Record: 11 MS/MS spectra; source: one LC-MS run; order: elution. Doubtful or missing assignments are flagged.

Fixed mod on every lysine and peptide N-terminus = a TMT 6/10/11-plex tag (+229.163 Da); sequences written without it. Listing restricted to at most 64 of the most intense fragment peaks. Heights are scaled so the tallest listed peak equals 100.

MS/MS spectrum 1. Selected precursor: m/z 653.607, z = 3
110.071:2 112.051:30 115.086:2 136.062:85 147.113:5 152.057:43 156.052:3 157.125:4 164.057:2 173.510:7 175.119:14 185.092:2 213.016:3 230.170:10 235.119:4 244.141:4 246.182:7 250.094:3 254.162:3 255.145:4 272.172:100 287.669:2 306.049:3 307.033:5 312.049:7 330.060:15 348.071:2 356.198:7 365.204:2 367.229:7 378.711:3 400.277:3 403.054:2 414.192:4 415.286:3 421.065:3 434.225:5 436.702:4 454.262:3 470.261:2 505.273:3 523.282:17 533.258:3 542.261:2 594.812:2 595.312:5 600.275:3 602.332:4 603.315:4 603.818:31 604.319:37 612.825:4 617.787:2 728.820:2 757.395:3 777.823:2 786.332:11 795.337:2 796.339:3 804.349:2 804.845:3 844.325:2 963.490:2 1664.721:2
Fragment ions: y1 +R at 175.119, y2 +P at 272.172, b1 +H at 367.229, b2 +S at 454.262, b12++ at 844.325, y2-H2O at 254.162, y2-NH3 at 255.145, b3-H3PO4 at 523.282, b5-H3PO4 at 757.395, b12-H3PO4++ at 795.337, H immonium at 110.071, whole tag at 230.170
ID: HSS(+79.97)PHQSEDEEDPR (prob. 75%); else HSSPHQS(+79.97)EDEEDPR (prob. 15%)

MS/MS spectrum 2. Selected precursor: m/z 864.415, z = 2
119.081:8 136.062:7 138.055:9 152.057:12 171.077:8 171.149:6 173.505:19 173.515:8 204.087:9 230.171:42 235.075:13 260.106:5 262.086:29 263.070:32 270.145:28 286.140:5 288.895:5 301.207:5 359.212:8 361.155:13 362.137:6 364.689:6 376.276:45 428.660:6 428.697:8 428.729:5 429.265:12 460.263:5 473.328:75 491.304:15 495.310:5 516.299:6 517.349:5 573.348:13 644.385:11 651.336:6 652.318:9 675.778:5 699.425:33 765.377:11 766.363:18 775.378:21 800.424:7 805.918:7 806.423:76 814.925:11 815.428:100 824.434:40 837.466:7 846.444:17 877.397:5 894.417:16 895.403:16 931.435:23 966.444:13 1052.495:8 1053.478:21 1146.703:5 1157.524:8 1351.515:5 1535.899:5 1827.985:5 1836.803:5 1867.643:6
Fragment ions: y1 +K at 376.276, y2 +P at 473.328, y4 +PE at 699.425, b1 +A at 301.207, b2 +Q at 429.265, b3 +S at 516.299, b6 +GSD at 775.378, b8-H3PO4 at 931.435, b10-H3PO4 at 1157.524, precursor-H3PO4++ at 815.428, whole tag at 230.171
ID: AQSGSDSS(+79.97)PEPK (prob. 75%); else AQSGSDS(+79.97)SPEPK (prob. 20%)

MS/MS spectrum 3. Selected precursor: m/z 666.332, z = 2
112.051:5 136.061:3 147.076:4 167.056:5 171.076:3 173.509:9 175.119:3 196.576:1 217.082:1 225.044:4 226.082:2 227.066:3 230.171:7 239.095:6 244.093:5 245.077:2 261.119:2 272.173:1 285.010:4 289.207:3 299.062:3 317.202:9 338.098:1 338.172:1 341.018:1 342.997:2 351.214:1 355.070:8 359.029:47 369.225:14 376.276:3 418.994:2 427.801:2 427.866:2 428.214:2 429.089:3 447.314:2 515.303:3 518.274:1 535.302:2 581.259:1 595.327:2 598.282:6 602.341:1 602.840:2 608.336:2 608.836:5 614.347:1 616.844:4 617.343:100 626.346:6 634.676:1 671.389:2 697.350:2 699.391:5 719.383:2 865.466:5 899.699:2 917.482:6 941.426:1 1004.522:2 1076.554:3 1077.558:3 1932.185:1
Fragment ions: y1 +R at 175.119, y2 +P at 272.173, y3 +P at 369.225, b1 +S at 317.202, b3 +PT at 515.303, b5 +PS at 699.391, y3-H2O at 351.214, y5-H3PO4 at 535.302, y7-H3PO4 at 719.383, y9-H3PO4 at 917.482, b7-H3PO4 at 865.466, a1 at 289.207, a5 at 671.389, precursor-H3PO4++ at 617.343, whole tag at 230.171
ID: SPTPSPS(+79.97)PPR (prob. 98%)

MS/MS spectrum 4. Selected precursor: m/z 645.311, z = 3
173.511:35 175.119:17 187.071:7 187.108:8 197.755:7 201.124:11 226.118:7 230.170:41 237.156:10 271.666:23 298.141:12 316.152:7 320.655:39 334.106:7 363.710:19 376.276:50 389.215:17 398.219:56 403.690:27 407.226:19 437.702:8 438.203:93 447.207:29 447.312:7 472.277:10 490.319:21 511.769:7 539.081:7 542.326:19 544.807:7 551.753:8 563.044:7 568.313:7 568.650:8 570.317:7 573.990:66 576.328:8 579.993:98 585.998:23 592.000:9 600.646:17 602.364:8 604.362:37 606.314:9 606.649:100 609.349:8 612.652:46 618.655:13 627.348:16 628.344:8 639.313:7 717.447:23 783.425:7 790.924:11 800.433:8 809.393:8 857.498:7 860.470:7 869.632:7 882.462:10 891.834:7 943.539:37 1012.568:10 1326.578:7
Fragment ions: y1 +K at 376.276, y2 +N at 490.319, y3 +N at 604.362, y4 +L at 717.447, y6 +PE at 943.539, y6++ at 472.277, b2++ +SR at 237.156, b3++ +S(+79.97) at 320.655, y7-H3PO4 at 1012.568, b3-H3PO4 at 542.326, b3-H3PO4++ at 271.666, b5-H3PO4++ at 363.710, b5-H2O++ at 403.690, b6-H3PO4++ at 447.207, precursor-H3PO4+++ at 612.652, precursor-H2O+++ at 639.313, whole tag at 230.170
ID: SRS(+79.97)PSS(+79.97)PELNNK (prob. 80%); else SRS(+79.97)PS(+79.97)SPELNNK (prob. 10%); else S(+79.97)RSPSS(+79.97)PELNNK (prob. 5%)

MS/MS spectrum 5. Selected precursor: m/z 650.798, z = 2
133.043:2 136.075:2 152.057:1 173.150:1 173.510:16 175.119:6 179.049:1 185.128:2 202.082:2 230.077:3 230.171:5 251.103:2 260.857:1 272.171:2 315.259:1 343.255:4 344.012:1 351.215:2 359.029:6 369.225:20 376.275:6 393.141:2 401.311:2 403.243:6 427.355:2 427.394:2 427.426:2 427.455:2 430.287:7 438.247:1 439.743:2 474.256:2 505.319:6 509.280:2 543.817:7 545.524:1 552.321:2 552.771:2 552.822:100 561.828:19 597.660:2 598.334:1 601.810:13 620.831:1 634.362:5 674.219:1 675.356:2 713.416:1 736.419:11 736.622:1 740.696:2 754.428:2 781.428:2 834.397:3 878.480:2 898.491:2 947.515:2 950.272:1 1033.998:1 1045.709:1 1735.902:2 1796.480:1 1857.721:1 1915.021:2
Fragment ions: y1 +R at 175.119, y2 +P at 272.171, y3 +P at 369.225, b1 +L at 343.255, b2 +S at 430.287, y3-H2O at 351.215, y4-H3PO4 at 438.247, y5-H3PO4 at 509.280, b6-H3PO4 at 834.397, a1 at 315.259, precursor-H3PO4++ at 601.810, whole tag at 230.171
ID: LSPS(+79.97)AS(+79.97)PPR (prob. 95%)

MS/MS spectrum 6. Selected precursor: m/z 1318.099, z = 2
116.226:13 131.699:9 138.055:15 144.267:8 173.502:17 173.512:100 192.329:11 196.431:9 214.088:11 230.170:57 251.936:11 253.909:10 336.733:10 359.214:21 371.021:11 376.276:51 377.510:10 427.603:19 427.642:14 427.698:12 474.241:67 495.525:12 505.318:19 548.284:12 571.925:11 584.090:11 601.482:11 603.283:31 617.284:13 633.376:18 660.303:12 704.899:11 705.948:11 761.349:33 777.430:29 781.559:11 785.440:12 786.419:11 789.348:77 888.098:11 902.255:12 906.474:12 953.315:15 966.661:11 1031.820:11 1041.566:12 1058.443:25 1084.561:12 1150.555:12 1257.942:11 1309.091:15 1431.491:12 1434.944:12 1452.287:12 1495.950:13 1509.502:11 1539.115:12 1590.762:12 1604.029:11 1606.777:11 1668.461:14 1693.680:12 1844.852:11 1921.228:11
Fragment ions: y1 +K at 376.276, y2 +E at 505.318, y3 +Q at 633.376, y5 +GS at 777.430, y6 +E at 906.474, b1 +E at 359.214, b2 +D at 474.241, b3 +E at 603.283, b4 +G at 660.303, b5 +E at 789.348, b8 +PGD at 1058.443, a5 at 761.349, precursor-H2O++ at 1309.091, whole tag at 230.170
ID: EDEGEPGDEGQLEDEGSQEK (prob. 99%)

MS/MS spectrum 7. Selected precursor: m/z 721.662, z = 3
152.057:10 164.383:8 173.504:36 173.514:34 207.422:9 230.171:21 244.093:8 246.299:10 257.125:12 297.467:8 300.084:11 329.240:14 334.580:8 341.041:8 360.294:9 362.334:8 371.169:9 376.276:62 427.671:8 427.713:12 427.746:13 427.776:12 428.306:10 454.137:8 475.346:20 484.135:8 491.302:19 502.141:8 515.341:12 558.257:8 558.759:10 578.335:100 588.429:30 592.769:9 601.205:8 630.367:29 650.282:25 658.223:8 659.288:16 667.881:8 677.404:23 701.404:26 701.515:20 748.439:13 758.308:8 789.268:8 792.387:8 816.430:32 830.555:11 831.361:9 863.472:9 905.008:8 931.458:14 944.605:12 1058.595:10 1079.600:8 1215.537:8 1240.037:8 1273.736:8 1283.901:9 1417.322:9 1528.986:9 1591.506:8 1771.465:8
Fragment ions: y1 +K at 376.276, y2 +D at 491.302, y3 +S at 578.335, y4 +V at 677.404, y5 +A at 748.439, y6 +D at 863.472, b1 +V at 329.240, b2 +V at 428.306, b3 +S at 515.341, b4 +D at 630.367, b5 +A at 701.404, b6 +D at 816.430, b7 +D at 931.458, y12-H2O++ at 758.308, whole tag at 230.171
ID: VVSDADDS(+79.97)DSDAVSDK (prob. 85%); else VVSDADDSDS(+79.97)DAVSDK (prob. 15%)

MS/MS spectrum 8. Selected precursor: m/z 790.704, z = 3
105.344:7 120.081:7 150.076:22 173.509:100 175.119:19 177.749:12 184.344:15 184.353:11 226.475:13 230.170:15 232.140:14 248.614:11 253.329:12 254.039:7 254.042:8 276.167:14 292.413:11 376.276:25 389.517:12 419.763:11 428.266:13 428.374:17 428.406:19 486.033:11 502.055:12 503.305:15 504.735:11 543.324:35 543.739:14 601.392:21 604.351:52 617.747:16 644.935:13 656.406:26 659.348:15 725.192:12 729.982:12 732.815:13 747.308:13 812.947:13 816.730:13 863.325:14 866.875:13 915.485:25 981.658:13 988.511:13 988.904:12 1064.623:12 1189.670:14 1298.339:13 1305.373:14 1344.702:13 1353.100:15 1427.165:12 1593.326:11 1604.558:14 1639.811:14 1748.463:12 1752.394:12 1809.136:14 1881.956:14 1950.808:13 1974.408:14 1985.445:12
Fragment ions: y1 +R at 175.119, y2 +T at 276.167, y5 +GPL at 543.324, y6 +L at 656.406, y9 +SGD at 915.485, b3 +SVS at 503.305, b4 +T at 604.351, b8 at 988.511, whole tag at 230.170
ID: SVSTPSEAGS(+79.97)QDSGDLGPLTR (prob. 75%); else SVSTPS(+79.97)EAGSQDSGDLGPLTR (prob. 15%); else anything else (prob. 10%)

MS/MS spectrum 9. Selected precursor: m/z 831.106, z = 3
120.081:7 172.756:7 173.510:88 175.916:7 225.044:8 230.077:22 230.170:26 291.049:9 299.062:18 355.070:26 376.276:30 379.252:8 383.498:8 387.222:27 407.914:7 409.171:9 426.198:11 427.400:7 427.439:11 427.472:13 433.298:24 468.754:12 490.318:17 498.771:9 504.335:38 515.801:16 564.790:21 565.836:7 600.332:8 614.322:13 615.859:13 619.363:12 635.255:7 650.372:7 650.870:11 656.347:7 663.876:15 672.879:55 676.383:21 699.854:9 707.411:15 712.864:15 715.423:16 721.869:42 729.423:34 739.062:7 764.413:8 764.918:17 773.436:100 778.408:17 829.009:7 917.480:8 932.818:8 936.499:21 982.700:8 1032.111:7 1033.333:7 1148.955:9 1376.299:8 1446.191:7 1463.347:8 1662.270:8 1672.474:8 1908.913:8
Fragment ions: y1 +K at 376.276, y2 +G at 433.298, y3 +A at 504.335, y4 +D at 619.363, y5 +G at 676.383, y6 +P at 773.436, y6++ at 387.222, y7 +Y at 936.499, y7++ at 468.754, b6++ at 564.790, b7++ +V at 614.322, b9++ +TN at 721.869, b10++ +I at 778.408, b3-H3PO4++ at 379.252, b6-H3PO4++ at 515.801, b8-H3PO4++ at 615.859, b9-H3PO4++ at 672.879, b9-H2O++ at 712.864, b10-H3PO4++ at 729.423, whole tag at 230.170
ID: KTS(+79.97)ASDVTNIYPGDAGK (prob. 80%); else KT(+79.97)SASDVTNIYPGDAGK (prob. 10%); else KTSAS(+79.97)DVTNIYPGDAGK (prob. 5%)

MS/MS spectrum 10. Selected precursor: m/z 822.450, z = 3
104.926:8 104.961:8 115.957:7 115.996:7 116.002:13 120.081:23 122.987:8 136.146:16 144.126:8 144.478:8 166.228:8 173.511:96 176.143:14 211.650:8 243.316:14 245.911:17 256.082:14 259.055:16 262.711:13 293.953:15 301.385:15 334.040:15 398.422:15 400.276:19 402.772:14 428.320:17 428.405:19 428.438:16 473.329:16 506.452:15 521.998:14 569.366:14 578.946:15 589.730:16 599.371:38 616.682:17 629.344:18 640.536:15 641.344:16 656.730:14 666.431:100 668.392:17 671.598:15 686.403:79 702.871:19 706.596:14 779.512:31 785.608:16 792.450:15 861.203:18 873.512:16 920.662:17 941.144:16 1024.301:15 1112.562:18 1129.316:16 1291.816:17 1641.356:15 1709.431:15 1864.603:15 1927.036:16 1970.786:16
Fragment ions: y6 at 666.431, y7 +L at 779.512, b2 +VA at 400.276, b4 +AQ at 599.371, b5 +S at 686.403, b5-H2O at 668.392
ID: VAAQSPPS(+79.97)PASAEALLPALPLR (prob. 75%); else VAAQSPPSPAS(+79.97)AEALLPALPLR (prob. 15%)

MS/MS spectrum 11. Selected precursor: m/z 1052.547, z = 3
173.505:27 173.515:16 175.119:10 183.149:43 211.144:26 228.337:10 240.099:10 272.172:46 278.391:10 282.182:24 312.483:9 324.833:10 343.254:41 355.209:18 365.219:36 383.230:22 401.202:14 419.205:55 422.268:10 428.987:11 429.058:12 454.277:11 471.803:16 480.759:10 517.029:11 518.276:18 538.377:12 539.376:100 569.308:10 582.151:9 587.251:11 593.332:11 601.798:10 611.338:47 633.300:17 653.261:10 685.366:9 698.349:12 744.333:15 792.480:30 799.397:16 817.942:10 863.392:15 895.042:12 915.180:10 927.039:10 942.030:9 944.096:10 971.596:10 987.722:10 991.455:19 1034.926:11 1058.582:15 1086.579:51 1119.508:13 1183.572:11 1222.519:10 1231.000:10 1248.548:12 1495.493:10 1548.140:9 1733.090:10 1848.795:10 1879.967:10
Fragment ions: y1 +R at 175.119, y2 +P at 272.172, y3 +M(+15.99) at 419.205, y4 +V at 518.276, y5 +D at 633.300, y7 +TE at 863.392, y8 +Q at 991.455, y9 +Q at 1119.508, b1 +I at 343.254, b3 +PV at 539.376, b8 at 1086.579, y3-CH4SO at 355.209, y4-CH4SO at 454.277, y5-CH4SO at 569.308, y6-CH4SO at 698.349, y6-H2O at 744.333, y7-CH4SO at 799.397, y10-CH4SO at 1183.572, b6-H3PO4 at 792.480, a8 at 1058.582, internal PIA at 282.182, internal PIAT at 383.230, internal ATID at 401.202, internal PIATID at 611.338
ID: IPVPSS(+79.97)PVPIATIDLVQQQTEDVM(+15.99)PR (prob. 65%); else IPVPS(+79.97)SPVPIATIDLVQQQTEDVM(+15.99)PR (prob. 25%)

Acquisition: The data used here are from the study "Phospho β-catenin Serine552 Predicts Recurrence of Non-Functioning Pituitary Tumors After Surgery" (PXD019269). Material from Homo sapiens was analysed. Phosphoproteomic comparison of non-functioning pituitary neuroendocrine tumours grouped as non-invasive/non-recurrent, invasive and recurrent, aiming to find phosphorylation markers of recurrence after surgery. Tumour lysates were pooled per subgroup, TMT 4-plex labelled, combined, fractionated into 12 fractions and each fraction run in duplicate. SDS lysis of frozen tumour tissue, pooling per subgroup, trypsin digestion, TMT 4-plex labelling, basic pH RP fractionation into 12 fractions, TiO2 phosphopeptide enrichment; nanoLC-MS/MS on Orbitrap Fusion/Velos, HCD, data-dependent. Experimental condition: material: pituitary tumour tissue; clinical group: non-functioning pituitary tumour; extract: TiO2 phosphopeptide enrichment; tmt channels: non-invasive/non-recurrent (126), invasive (127, 129), recurrent (130); fraction: bRPLC fraction 7. Proteins were proteolysed with trypsin. Ions fragmented via HCD.